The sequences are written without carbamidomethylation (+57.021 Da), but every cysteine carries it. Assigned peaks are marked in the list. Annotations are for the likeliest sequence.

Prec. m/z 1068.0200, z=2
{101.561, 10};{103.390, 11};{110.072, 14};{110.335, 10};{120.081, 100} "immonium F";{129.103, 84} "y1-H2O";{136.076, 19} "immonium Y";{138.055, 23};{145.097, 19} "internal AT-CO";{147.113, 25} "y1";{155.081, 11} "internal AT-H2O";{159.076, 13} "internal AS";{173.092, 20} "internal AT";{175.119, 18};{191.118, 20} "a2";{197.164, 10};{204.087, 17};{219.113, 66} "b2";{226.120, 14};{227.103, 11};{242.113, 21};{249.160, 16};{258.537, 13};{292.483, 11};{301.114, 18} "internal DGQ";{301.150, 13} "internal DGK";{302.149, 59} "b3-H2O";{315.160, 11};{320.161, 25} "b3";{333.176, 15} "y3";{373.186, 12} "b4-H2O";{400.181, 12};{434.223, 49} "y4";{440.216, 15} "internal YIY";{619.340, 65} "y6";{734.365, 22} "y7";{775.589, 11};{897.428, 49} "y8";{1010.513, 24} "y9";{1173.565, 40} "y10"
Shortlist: {"FATASADGQIYIYDGKTGEK": "near certain"}
Molecular formula: C95H143N23O33
Monoisotopic mass: 2134.0219 Da
Precursor error: +1.7 ppm
Explained intensity: 77%
Source protein: WD repeat-containing protein 1 (WDR1, O75083)
Position in protein: 204-223
Organism: Homo sapiens
Observed mass: 2134.025 Da

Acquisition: Sample: Homo sapiens. Cells stimulated with interleukin 1-beta, fractionated into cytoplasmic fraction; proteins digested for bottom-up data-dependent LC-MS/MS on a Q Exactive Orbitrap; MaxQuant label-free quantification. Enzymatic digestion was performed using trypsin. Ions fragmented via HCD.